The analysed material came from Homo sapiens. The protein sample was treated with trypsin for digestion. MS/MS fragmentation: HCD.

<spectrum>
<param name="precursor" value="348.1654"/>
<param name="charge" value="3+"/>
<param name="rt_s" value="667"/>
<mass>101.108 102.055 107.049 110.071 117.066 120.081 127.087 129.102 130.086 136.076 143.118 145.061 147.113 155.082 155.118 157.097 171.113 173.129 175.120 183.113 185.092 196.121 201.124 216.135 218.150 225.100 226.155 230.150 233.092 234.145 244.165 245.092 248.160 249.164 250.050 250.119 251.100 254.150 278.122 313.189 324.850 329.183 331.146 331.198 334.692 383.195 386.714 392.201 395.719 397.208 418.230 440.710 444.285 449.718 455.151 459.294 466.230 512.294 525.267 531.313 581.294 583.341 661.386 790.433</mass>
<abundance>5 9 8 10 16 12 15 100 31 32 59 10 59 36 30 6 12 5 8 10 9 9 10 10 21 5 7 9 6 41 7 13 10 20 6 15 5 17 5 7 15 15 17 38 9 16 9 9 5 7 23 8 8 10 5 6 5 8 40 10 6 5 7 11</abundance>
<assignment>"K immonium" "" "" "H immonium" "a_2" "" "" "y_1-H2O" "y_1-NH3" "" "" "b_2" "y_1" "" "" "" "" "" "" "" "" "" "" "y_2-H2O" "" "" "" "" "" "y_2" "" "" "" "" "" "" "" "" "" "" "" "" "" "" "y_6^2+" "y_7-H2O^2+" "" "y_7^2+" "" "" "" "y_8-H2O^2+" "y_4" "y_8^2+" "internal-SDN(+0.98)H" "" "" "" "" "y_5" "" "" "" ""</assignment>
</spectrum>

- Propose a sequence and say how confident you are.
  GSDN(+0.98)HSPISK
Probability correct: 0.95
Lower-ranked matches: none

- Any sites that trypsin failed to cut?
  No, none.

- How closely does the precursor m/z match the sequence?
  The m/z should be 348.1648 in theory, so the error is +1.6 ppm.

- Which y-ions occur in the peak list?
  y1, y2, y4, y5, y6, y7 and y8.